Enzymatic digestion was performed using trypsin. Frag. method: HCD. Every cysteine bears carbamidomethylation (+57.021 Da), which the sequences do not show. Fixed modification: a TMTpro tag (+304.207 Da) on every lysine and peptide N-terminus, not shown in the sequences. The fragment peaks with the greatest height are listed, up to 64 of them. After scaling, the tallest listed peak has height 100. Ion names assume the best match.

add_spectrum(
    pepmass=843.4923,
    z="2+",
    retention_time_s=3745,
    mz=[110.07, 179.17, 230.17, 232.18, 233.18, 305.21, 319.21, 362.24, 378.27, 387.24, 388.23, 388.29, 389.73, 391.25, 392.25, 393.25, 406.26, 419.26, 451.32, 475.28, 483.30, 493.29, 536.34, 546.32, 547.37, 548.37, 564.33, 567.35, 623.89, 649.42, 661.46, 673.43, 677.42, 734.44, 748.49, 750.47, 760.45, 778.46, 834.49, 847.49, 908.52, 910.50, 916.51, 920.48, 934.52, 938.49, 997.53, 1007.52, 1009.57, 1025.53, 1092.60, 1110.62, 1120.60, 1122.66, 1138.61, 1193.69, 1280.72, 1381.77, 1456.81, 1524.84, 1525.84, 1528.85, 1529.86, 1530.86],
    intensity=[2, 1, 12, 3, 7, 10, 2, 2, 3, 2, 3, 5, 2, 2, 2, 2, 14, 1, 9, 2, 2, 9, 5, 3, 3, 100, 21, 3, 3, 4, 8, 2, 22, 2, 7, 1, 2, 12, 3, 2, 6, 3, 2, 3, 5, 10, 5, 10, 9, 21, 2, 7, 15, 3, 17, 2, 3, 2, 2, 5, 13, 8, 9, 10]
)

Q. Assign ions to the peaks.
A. 451.32 is y1, 548.37 is y2, 661.46 is y3, 748.49 is y4, 908.52 is y5, 1009.57 is y6, 1122.66 is y7, 1193.69 is y8, 1280.72 is y9, 406.26 is b1, 493.29 is b2, 564.33 is b3, 677.42 is b4, 778.46 is b5, 938.49 is b6, 1025.53 is b7, 1138.61 is b8, 475.28 is b2-H2O, 546.32 is b3-H2O, 760.45 is b5-H2O, 920.48 is b6-H2O, 1007.52 is b7-H2O, 1120.60 is b8-H2O, 378.27 is a1, 536.34 is a3, 649.42 is a4, 750.47 is a5, 910.50 is a6, 997.53 is a7, 1110.62 is a8, 834.49 is p-H2O^2, 305.21 is whole tag

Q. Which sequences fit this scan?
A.
1. TSALTCSLPK (0.99)

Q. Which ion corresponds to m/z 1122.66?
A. The ion y7 accounts for m/z 1122.66: the last 7 residues (LTCSLPK), charge 1+.